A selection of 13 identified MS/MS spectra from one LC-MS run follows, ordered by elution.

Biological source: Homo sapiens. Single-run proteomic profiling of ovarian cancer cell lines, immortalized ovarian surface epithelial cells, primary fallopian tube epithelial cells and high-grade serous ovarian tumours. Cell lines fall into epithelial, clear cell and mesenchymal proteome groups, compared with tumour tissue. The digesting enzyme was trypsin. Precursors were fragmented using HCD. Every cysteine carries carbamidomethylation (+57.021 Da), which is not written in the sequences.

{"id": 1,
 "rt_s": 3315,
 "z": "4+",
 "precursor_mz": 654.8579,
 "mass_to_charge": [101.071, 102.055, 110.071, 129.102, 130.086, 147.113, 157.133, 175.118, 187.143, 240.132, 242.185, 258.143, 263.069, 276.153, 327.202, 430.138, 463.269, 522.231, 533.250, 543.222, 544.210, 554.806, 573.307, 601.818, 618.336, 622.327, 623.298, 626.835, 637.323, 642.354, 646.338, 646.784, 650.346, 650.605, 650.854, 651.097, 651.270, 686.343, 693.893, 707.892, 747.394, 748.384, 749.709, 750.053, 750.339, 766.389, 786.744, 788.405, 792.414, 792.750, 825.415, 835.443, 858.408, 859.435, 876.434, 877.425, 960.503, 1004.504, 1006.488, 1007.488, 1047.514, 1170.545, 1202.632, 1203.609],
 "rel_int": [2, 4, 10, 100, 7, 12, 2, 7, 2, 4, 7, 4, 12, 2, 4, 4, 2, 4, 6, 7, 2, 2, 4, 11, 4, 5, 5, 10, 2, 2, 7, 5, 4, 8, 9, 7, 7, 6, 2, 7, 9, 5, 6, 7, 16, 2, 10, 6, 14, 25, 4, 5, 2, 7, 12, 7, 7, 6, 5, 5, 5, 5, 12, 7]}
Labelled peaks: imm Q at 101.071; imm E at 102.055; y1-H2O at 129.102; y1-NH3 at 130.086; y1 at 147.113; b2 at 242.185; y2-H2O at 258.143; y2 at 276.153; int PTK at 327.202; y4 at 533.250; y10++ at 601.818; b11-H2O++ at 642.354; y5 at 646.338; prec-H2O++++ at 650.346; prec-NH3++++ at 650.605; prec-NH3++++ M+1 at 650.854; b12++ at 707.892; y6 at 747.394; y19+++ at 749.709; y20+++ at 792.414; y20+++ M+1 at 792.750; y7-H2O at 858.408; y7 at 876.434; y10 at 1202.632
Peptide candidates:
  LKKTETQEKNTLPTKETIEQEK (confidence 0.90)
Formula: C112H194N30O41
Stretches of unproven order: L1-K2, T4-L12, P13-K15, E19-Q20

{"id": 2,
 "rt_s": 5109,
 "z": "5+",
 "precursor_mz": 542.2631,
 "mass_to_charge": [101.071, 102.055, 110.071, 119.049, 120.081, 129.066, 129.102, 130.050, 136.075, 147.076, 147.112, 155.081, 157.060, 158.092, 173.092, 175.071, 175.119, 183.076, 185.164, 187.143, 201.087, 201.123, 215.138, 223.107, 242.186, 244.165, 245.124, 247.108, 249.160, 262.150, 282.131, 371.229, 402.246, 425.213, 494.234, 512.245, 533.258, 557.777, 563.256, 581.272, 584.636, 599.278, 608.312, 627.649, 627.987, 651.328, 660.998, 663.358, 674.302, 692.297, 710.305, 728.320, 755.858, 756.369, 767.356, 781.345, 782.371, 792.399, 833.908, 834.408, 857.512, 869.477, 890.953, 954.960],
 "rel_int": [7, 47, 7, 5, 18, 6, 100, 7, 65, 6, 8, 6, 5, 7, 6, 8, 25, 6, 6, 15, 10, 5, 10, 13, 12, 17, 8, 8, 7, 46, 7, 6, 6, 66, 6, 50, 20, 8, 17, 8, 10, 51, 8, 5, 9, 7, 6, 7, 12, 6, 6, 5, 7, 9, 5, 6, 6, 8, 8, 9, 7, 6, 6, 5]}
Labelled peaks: imm Q at 101.071; imm E at 102.055; imm F at 120.081; imm Y at 136.075; int SS-CO at 147.076; int SS-H2O at 157.060; y1-NH3 at 158.092; int EA-CO at 173.092; int SS at 175.071; y1 at 175.119; int EA-H2O at 183.076; int EA at 201.087; b2 at 242.186; y2-NH3 at 245.124; y2 at 262.150; b3 at 371.229; y3 at 425.213; y4-H2O at 494.234; y4 at 512.245; y5-H2O at 581.272; y5 at 599.278; y6-H2O at 710.305; y6 at 728.320; y7-H2O at 781.345; b7-H2O at 782.371; b14++ at 833.908; b14++ M+1 at 834.408; b16++ at 954.960
Peptide candidates:
  LKEEGNEQFKKGDYIEAESSYSR (confidence 0.90)
Formula: C117H179N31O43
Stretches of unproven order: L1-K2, E4-Y14, I15-E16

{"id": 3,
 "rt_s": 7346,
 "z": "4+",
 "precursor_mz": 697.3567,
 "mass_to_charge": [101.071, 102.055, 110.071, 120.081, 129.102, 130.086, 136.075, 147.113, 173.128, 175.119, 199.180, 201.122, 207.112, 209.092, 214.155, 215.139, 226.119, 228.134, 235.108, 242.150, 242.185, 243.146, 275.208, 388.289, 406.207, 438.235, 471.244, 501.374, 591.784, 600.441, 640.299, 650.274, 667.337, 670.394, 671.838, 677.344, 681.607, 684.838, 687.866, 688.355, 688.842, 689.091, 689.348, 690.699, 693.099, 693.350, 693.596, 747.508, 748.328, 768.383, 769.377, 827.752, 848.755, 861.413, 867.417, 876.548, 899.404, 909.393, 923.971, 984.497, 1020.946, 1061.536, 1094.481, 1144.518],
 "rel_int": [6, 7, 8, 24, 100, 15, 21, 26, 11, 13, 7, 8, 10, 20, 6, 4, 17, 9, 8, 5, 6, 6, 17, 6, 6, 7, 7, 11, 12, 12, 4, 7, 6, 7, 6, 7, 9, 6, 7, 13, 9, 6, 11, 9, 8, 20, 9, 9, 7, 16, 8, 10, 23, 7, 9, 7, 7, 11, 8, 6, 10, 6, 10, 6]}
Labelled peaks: imm E at 102.055; imm F at 120.081; y1-H2O at 129.102; y1-NH3 at 130.086; imm Y at 136.075; y1 at 147.113; b2-NH3 at 226.119; b2 at 243.146; y2 at 275.208; y3 at 388.289; b3 at 406.207; y4 at 501.374; y5 at 600.441; b5 at 650.274; y11-H2O++ at 689.348; prec-NH3++++ at 693.099; prec-NH3++++ M+1 at 693.350; prec-NH3++++ M+2 at 693.596; y6 at 747.508; y20+++ at 848.755; y7 at 876.548
Peptide candidates:
  NKYEDEINKRTEM[+15.9949]ENEFVLIKK (confidence 0.90)
Formula: C121H196N32O41S
Stretches of unproven order: N1-K2, E4-D5, E6-N15

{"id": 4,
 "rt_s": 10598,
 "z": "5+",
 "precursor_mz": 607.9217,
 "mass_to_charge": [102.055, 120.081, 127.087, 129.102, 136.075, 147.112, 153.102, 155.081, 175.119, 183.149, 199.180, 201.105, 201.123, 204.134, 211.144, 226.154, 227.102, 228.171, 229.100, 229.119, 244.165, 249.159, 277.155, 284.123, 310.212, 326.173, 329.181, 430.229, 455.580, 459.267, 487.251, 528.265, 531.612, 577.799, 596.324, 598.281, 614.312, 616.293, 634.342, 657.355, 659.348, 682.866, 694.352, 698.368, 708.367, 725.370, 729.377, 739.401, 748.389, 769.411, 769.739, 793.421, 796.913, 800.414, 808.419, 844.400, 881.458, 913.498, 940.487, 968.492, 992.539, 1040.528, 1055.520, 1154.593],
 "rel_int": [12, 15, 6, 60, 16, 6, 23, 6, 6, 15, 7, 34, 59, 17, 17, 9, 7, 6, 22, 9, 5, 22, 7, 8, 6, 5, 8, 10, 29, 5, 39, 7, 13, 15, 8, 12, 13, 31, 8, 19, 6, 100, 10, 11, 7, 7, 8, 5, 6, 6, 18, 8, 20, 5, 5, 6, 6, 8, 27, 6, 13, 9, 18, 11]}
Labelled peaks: imm E at 102.055; y1-H2O at 129.102; y1 at 147.112; y2 at 204.134; b2-NH3 at 211.144; b2 at 228.171; int GPE at 284.123; int PEV at 326.173; y4 at 430.229; y5 at 487.251; y15+++ at 528.265; y6-H2O at 598.281; b6 at 614.312; y6 at 616.293; b20+++ at 698.368; y20+++ at 708.367; y7 at 729.377; b22+++ at 769.739; b8 at 800.414; y8 at 844.400; b9 at 913.498; b10-H2O at 992.539
Peptide candidates:
  VKGDVDVSLPKVESDLKGPEVDIEGPEGK (confidence 0.90)
Formula: C132H219N33O48
Stretches of unproven order: V1-K2, G3-D6, V7-S8, P10-S14, D15-E20, P26-E27

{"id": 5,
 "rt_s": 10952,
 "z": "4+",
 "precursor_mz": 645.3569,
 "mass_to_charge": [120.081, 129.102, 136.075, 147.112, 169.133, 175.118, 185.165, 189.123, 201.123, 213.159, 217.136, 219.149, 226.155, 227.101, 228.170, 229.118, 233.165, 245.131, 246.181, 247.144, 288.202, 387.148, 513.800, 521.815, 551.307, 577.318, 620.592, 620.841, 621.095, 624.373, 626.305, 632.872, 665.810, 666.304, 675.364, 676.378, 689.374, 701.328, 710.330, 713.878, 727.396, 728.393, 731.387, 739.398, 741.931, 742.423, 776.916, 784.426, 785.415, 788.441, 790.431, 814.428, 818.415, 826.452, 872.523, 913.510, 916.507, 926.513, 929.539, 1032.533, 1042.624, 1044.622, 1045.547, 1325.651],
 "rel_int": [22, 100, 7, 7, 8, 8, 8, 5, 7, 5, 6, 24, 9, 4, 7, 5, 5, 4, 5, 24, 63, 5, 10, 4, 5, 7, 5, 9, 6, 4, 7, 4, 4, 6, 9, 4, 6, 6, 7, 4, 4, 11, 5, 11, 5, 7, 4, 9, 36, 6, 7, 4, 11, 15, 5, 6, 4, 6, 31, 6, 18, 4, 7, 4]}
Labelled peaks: y1 at 175.118; b2 at 228.170; y2 at 288.202; int GDVD at 387.148; y9++ at 513.800; y15+++ at 551.307; y23++++ at 620.592; y23++++ M+1 at 620.841; y23++++ M+2 at 621.095; y13++ at 713.878; b7 at 727.396; y6 at 728.393; b15++ at 776.916; y22+++ at 784.426; y7 at 785.415; b8 at 814.428; y15++ at 826.452; y8 at 913.510; y17++ at 926.513
Peptide candidates:
  VKGDVDISLPKVEGDLKGPEVDIR (confidence 0.90)
Formula: C113H192N30O38
Stretches of unproven order: G3-I7, P10-K11, V12-D15, P19-D22

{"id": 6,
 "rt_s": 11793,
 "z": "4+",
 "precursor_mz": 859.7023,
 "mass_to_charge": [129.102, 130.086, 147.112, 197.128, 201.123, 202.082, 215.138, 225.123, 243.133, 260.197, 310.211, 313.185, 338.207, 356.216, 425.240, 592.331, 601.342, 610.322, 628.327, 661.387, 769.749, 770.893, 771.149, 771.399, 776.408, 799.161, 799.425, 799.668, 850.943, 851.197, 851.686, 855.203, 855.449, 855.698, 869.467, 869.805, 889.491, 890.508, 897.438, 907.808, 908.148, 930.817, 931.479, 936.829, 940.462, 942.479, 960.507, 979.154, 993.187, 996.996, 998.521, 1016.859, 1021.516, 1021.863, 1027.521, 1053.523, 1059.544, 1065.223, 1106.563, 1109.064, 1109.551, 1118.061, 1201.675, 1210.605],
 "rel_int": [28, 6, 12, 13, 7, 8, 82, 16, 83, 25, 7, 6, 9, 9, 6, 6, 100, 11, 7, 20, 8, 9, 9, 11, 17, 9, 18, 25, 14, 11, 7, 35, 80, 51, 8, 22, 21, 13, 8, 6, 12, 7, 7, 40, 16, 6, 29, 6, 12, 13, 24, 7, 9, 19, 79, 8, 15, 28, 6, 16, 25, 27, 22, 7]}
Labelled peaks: y1-H2O at 129.102; y1-NH3 at 130.086; y1 at 147.112; int IS at 201.123; int SN at 202.082; a2 at 215.138; b2-H2O at 225.123; b2 at 243.133; y2 at 260.197; int PSK at 313.185; b3-H2O at 338.207; b3 at 356.216; b4-H2O at 425.240; y11-H2O++ at 592.331; y11++ at 601.342; b6-H2O at 610.322; b6 at 628.327; y6 at 661.387; y20+++ at 769.749; y28++++ at 770.893; y28++++ M+1 at 771.149; y28++++ M+2 at 771.399; y7 at 776.408; prec-H2O++++ at 855.203; prec-NH3++++ at 855.449; prec-NH3++++ M+1 at 855.698; y23+++ at 869.467; y23+++ M+1 at 869.805; y8 at 889.491; y24+++ at 907.808; y24+++ M+1 at 908.148; y25+++ at 936.829; y26+++ at 960.507; y27+++ at 998.521; y28+++ at 1027.521; b29+++ at 1059.544; y29+++ at 1065.223; b20-H2O++ at 1109.064; b20-NH3++ at 1109.551; b20++ at 1118.061; y11 at 1201.675
Peptide candidates:
  ELISNASDALDKIRYESLTDPSKLDSGKELK (confidence 0.90)
Formula: C148H247N39O54
Stretches of unproven order: E1-L2, A9-D11, K12-D20, P21-K23, S26-E29

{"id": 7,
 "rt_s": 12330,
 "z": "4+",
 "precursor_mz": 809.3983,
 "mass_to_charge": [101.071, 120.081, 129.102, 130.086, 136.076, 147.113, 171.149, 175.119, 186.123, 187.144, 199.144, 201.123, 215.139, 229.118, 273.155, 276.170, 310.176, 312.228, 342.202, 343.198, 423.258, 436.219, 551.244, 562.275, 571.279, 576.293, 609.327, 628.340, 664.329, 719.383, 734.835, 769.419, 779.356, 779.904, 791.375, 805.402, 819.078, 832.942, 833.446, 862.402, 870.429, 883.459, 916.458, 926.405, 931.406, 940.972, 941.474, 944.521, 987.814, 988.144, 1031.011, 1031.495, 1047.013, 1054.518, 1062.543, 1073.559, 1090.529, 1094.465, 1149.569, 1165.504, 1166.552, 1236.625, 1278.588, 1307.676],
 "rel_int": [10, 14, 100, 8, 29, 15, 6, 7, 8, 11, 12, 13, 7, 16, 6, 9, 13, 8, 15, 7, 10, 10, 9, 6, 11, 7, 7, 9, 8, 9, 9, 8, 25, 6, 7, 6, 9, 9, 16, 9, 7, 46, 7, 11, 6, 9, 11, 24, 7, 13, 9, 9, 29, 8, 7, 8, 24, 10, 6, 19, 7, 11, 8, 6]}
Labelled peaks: imm Q at 101.071; imm F at 120.081; y1-H2O at 129.102; y1-NH3 at 130.086; imm Y at 136.076; y1 at 147.113; int GK at 186.123; int IS at 201.123; int DL at 229.118; b3 at 273.155; int FK at 276.170; y2 at 310.176; y3 at 423.258; b4 at 436.219; b5 at 551.244; b10-H2O++ at 562.275; b10++ at 571.279; y5 at 609.327; b6 at 664.329; b13++ at 734.835; b7 at 779.356; y21+++ at 819.078; y7-NH3 at 833.446; y15++ at 883.459; y16++ at 940.972; y16++ M+1 at 941.474; y25+++ at 987.814; y25+++ M+1 at 988.144; y18++ at 1047.013; b9 at 1054.518; y9 at 1062.543; y19++ at 1090.529; y10 at 1149.569
Peptide candidates:
  SGKYDLDFKSPDDPSRYISPDQLADLYK as its M+1 isotope (confidence 0.90)
Formula: C145H217N35O49
Stretches of unproven order: S1-K3, F8-K9, P11-D12, P14-I18, P20-L23, A24-D25

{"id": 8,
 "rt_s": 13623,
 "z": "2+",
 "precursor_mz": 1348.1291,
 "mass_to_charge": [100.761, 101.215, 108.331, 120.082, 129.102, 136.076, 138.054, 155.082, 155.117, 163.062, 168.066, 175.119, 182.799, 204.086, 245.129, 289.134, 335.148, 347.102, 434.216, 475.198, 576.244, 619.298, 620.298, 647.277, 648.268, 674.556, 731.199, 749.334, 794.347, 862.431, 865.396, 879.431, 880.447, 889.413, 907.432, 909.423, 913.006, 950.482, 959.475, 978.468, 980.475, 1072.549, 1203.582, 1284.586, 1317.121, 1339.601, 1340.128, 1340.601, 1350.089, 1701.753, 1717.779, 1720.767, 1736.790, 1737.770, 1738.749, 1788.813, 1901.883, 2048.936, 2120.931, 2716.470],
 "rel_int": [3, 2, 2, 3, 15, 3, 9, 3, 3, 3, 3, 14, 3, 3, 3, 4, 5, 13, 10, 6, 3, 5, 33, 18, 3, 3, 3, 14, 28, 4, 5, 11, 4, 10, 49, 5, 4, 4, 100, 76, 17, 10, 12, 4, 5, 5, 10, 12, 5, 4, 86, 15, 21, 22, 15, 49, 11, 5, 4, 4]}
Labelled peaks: imm F at 120.082; y1 at 175.119; int MI at 245.129; b2 at 289.134; y2 at 335.148; int CGE at 347.102; y3 at 434.216; b4 at 475.198; b5 at 576.244; y4 at 620.298; b6 at 647.277; y5 at 749.334; b7 at 794.347; y6 at 862.431; a8 at 879.431; b8-H2O at 889.413; b8 at 907.432; y7 at 959.475; b9 at 978.468; y8 at 1072.549; b11 at 1203.582; prec-NH3++ at 1339.601; y13 at 1717.779; b15 at 1736.790; y14 at 1788.813; y15 at 1901.883; y16 at 2048.936
Peptide candidates:
  KCGETAFIAPQCEMIPIEWVCR (confidence 0.99)
Formula: C117H183N31O34S4
Stretches of unproven order: K1-C2, G3-E4, P10-Q11, C12-M14

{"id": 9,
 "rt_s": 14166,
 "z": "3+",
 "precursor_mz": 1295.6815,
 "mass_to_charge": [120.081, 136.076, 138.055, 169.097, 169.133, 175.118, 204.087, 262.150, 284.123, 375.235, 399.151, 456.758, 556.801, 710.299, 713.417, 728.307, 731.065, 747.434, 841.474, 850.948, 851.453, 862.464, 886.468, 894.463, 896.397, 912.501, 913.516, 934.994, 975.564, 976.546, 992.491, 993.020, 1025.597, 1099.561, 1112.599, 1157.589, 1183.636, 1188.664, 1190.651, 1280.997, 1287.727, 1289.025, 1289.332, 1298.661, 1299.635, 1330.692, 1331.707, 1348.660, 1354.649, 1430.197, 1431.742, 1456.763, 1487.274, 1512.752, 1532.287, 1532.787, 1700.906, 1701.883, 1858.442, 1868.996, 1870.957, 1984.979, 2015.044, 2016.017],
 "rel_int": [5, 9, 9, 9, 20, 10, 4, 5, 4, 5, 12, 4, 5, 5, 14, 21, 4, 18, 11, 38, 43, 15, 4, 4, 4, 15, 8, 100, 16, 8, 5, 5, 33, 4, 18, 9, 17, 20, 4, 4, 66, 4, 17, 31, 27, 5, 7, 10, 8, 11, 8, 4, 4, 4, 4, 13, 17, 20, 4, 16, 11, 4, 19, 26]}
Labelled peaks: imm F at 120.081; imm Y at 136.076; int PA at 169.097; y1 at 175.118; y2 at 262.150; int PAD at 284.123; y3 at 375.235; int PADD at 399.151; y10++ at 556.801; y7 at 747.434; y16++ at 850.948; y16++ M+1 at 851.453; y8 at 862.464; y17++ at 886.468; y18++ at 934.994; y9 at 975.564; y19++ at 992.491; y21++ at 1099.561; y10 at 1112.599; y11 at 1183.636; b11 at 1190.651; y25++ at 1298.661; y12 at 1330.692; y12 M+1 at 1331.707; y13 at 1431.742; y29-H2O++ at 1512.752; y14 at 1532.787; y16 at 1700.906; y18 at 1868.996
Peptide candidates:
  [+42.0106]-KGSITSVQAIYVPADDLTDPAPATTFAHLDATTVLSR (confidence 0.90)
Formula: C172H274N44O58
Stretches of unproven order: K1-Y11, P13-D16, L17-T18, P22-A23, A31-V34

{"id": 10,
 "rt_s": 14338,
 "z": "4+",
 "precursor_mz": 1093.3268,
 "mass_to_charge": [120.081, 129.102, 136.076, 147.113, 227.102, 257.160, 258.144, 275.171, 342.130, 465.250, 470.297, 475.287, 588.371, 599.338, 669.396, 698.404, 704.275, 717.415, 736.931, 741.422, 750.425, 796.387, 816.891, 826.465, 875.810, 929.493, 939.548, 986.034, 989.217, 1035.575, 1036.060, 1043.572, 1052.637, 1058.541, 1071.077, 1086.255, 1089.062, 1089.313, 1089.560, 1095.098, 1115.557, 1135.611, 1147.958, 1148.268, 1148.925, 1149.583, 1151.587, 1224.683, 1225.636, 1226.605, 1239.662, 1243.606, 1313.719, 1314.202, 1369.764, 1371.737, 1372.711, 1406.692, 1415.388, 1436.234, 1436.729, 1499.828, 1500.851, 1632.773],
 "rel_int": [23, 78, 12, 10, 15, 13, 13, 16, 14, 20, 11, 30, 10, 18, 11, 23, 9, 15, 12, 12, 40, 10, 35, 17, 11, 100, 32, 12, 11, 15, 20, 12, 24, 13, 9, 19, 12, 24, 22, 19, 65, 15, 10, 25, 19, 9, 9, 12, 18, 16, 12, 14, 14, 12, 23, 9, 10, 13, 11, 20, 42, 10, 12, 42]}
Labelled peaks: imm F at 120.081; y1-H2O at 129.102; imm Y at 136.076; y1 at 147.113; int PE at 227.102; y2-H2O at 257.160; y2-NH3 at 258.144; y2 at 275.171; int EPD at 342.130; y8++ at 465.250; int KIDL at 470.297; y4 at 475.287; y5 at 588.371; b5 at 599.338; b6 at 698.404; y6 at 717.415; b13-H2O++ at 741.422; b13++ at 750.425; y14++ at 816.891; b7 at 826.465; b23+++ at 875.810; y8 at 929.493; b8 at 939.548; b17++ at 986.034; b18++ at 1035.575; b9 at 1052.637; y9 at 1058.541; b19++ at 1071.077; prec-NH3++++ at 1089.062; prec-NH3++++ M+1 at 1089.313; prec-NH3++++ M+2 at 1089.560; y10 at 1115.557; b11 at 1224.683; y11-NH3 at 1226.605; y11 at 1243.606; b24++ at 1369.764; y12 at 1406.692; y25++ at 1436.234; y25++ M+1 at 1436.729; b13 at 1499.828; y14 at 1632.773
Peptide candidates:
  KLEEVVQILGDKFPCTLVAQKIDLPEYQGEPDEISIQK (confidence 0.99)
Formula: C196H317N47O63S
Stretches of unproven order: K1-V5, G10-D11, K12-F13, P14-L17, Q20-D23, P25-E26, P31-D32, S35-I36

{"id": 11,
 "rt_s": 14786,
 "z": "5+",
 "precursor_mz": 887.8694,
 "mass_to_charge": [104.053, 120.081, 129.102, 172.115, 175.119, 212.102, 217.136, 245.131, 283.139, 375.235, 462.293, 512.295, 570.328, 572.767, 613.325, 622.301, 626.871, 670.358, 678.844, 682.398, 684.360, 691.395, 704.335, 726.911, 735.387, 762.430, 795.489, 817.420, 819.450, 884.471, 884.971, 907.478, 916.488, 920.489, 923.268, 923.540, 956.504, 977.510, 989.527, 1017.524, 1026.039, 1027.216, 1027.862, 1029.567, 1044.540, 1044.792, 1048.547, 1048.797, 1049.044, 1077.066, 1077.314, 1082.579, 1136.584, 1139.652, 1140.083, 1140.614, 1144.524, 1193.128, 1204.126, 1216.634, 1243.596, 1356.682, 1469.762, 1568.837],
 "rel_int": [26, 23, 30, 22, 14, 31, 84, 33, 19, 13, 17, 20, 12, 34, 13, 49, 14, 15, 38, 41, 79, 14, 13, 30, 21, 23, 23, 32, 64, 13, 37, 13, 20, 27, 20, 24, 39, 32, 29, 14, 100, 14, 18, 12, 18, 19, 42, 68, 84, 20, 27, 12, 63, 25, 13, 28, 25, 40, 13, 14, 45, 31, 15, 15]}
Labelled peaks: imm M at 104.053; imm F at 120.081; y1 at 175.119; int PN at 212.102; a2 at 217.136; b2 at 245.131; int PNA at 283.139; y3 at 375.235; y8++ at 462.293; y4 at 512.295; y10++ at 570.328; b10++ at 572.767; b11++ at 622.301; y11++ at 626.871; b12++ at 678.844; y6 at 682.398; y19+++ at 684.360; y12++ at 691.395; y13++ at 726.911; b13++ at 735.387; y14++ at 762.430; y7 at 795.489; y15++ at 819.450; y16++ at 884.971; y25+++ at 907.478; y17++ at 920.489; y26+++ at 956.504; y18++ at 977.510; y27+++ at 989.527; y19-NH3++ at 1017.524; y19++ at 1026.039; y28+++ at 1027.216; y20++ at 1082.579; b20++ at 1136.584; y10 at 1139.652; y21++ at 1140.083; b10 at 1144.524; b21++ at 1193.128; y22++ at 1204.126; b11 at 1243.596; b12 at 1356.682; b13 at 1469.762; b14 at 1568.837
Peptide candidates:
  MLAEDELRDAVLLVFANKQDLPNAMNAAEITDKLGLHSLR (confidence 0.99)
Formula: C193H320N54O61S2
Stretches of unproven order: M1-L2, A3-A10, A16-K18, T31-D32, G35-L36, S38-L39

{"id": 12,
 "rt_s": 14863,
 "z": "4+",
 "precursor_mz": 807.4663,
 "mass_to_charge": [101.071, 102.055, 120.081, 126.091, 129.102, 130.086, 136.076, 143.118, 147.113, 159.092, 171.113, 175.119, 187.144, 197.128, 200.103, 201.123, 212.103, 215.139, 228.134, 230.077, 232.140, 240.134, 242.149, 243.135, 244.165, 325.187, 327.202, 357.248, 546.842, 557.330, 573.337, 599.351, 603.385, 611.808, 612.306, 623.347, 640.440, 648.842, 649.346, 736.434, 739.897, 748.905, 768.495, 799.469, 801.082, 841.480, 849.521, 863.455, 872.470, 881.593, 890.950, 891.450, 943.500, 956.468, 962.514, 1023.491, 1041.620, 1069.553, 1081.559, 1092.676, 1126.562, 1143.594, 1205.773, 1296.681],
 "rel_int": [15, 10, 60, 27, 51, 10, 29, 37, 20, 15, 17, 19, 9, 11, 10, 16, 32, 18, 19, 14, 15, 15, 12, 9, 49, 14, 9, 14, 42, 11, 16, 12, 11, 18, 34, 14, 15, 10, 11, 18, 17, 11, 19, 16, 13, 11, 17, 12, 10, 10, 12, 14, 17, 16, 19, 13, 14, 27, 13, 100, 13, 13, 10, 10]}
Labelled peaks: imm Q at 101.071; imm E at 102.055; imm K(ac)-NH3 at 126.091; y1-H2O at 129.102; y1-NH3 at 130.086; imm K(ac) at 143.118; y1 at 147.113; b2 at 230.077; y2 at 244.165; int LPN at 325.187; int GK[+42.0106]V at 327.202; y3 at 357.248; y10++ at 546.842; y11++ at 603.385; int PNIQAV at 623.347; y6 at 640.440; b11++ at 648.842; b11++ M+1 at 649.346; b13-H2O++ at 739.897; b13++ at 748.905; y7 at 768.495; b8 at 956.468; b9 at 1069.553; y10 at 1092.676; b11 at 1296.681
Peptide candidates:
  NDEELNKLLGK[+42.0106]VTIAQGGVLPNIQAVLLPK (confidence 0.90)
Formula: C145H248N38O44
Stretches of unproven order: N1-D2, E3-L8, G10-K11, V12-T13, I14-V19, P21-I23, A25-L27

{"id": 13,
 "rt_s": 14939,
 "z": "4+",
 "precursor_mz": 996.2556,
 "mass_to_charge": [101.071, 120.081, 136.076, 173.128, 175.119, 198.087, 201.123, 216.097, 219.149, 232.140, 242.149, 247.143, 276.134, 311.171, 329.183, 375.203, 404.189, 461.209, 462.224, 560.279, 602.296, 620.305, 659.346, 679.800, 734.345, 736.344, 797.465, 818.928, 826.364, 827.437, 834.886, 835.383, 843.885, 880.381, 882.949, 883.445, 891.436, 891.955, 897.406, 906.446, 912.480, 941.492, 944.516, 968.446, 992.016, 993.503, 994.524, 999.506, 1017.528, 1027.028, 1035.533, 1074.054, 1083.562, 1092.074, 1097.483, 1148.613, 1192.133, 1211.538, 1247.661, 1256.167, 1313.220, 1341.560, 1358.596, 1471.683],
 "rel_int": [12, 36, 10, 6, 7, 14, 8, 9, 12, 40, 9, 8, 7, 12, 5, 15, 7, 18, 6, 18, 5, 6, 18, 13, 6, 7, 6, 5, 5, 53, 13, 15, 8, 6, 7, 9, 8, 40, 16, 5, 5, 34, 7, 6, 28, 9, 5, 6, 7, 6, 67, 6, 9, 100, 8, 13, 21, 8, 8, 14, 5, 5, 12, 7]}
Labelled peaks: imm Q at 101.071; imm F at 120.081; imm Y at 136.076; int SI-CO at 173.128; y1 at 175.119; int QS-H2O at 198.087; int SI at 201.123; int QS at 216.097; a2 at 219.149; y2 at 232.140; int IQ at 242.149; b2 at 247.143; int FQ at 276.134; int IQS-H2O at 311.171; int IQS at 329.183; b3 at 375.203; y4 at 404.189; y5 at 461.209; y6 at 560.279; b6-H2O at 602.296; b6 at 620.305; y7 at 659.346; b7 at 734.345; y16-NH3++ at 818.928; y16++ at 827.437; b8-NH3 at 880.381; y17-H2O++ at 882.949; y17-NH3++ at 883.445; y17++ at 891.955; b8 at 897.406; y18++ at 941.492; y10 at 944.516; b9 at 968.446; y19++ at 992.016; y20-NH3++ at 1027.028; y20++ at 1035.533; y30+++ at 1083.562; y21++ at 1092.074; b10 at 1097.483; y22++ at 1148.613; y23++ at 1192.133; b11 at 1211.538; y24++ at 1256.167; b12 at 1358.596; b13 at 1471.683
Peptide candidates:
  VFQSSANYAENFIQSIISTVEPAQRQEATLVVGGDGR (confidence 0.99)
Formula: C173H273N49O59
Stretches of unproven order: V1-F2, S4-A6, P22-E27, A28-L30, G34-D35